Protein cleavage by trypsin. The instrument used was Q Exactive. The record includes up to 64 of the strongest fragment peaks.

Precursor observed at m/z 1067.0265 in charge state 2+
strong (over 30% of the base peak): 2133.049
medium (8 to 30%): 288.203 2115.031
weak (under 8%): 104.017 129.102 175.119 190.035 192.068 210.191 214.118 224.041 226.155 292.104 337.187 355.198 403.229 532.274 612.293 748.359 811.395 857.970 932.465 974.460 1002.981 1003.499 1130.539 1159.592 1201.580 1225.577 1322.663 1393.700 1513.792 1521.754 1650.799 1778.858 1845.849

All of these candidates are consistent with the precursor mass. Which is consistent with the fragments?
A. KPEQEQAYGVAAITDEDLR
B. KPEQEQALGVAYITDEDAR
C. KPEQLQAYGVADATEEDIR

Choice A, KPEQEQAYGVAAITDEDLR. Ion types: b and y; matched: 22 for A, 11 for B and 10 for C.

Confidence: 99%
Assigned peaks: y1 = 175.119, y2 = 288.203, y3 = 403.229, y4 = 532.274, y6 = 748.359, y8 = 932.465, y9 = 1003.499, y11 = 1159.592, y12 = 1322.663, y13 = 1393.700, y14 = 1521.754, y15 = 1650.799, y16 = 1778.858, y18²⁺ = 1002.981, b2 = 226.155, b3 = 355.198, b5 = 612.293, b7 = 811.395, b8 = 974.460, b10 = 1130.539, b11 = 1201.580, b17 = 1845.849, b3-H2O = 337.187, prec = 2133.049